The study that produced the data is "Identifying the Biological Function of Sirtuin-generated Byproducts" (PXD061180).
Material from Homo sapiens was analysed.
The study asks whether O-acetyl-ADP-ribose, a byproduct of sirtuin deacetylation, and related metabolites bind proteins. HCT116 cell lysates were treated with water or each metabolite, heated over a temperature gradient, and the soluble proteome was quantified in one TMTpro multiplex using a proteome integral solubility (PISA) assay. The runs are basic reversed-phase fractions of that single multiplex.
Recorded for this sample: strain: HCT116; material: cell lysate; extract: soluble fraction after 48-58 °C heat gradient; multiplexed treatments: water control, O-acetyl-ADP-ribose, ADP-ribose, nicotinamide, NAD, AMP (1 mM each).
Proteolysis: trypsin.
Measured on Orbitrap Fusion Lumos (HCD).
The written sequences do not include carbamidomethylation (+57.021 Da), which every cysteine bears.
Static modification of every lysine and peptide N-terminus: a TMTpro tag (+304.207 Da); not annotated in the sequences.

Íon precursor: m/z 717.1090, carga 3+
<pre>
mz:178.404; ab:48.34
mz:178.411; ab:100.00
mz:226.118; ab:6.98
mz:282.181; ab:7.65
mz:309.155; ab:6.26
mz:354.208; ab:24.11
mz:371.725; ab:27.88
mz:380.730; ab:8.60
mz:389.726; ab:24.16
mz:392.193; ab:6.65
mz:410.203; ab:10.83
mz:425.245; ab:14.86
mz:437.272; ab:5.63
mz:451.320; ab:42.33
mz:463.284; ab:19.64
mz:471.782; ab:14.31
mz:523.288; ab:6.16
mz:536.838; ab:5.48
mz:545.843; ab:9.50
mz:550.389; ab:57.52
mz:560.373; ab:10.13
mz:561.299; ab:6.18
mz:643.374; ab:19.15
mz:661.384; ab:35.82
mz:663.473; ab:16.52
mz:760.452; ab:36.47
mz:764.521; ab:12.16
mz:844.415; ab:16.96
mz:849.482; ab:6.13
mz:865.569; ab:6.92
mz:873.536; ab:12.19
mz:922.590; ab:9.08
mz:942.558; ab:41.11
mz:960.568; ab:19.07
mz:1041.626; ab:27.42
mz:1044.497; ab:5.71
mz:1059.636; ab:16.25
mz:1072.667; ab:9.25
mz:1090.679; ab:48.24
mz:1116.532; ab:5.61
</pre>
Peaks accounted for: 451.320 is y1; 550.389 is y2; 663.473 is y3; 764.521 is y4; 865.569 is y5; 922.590 is y6; 1090.679 is y8; 545.843 is y8++; 463.284 is b2; 661.384 is b4; 760.452 is b5; 873.536 is b6; 960.568 is b7; 1059.636 is b8; 1072.667 is y8-H2O; 536.838 is y8-H2O++; 643.374 is b4-H2O; 942.558 is b7-H2O; 1041.626 is b8-H2O; 226.118 is int. PAG
Sequence: SAPTVLSVPAGTTIVK - 0.99
Modified residues: only the fixed ones | Monoisotopic mass: 2148.3015 Da | Explained intensity: 56% | Cleavages seen: 12 of 15 | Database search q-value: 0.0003 | Source protein: Host cell factor 1 (HCFC1, P51610) | Precursor neutral mass: 2148.305 Da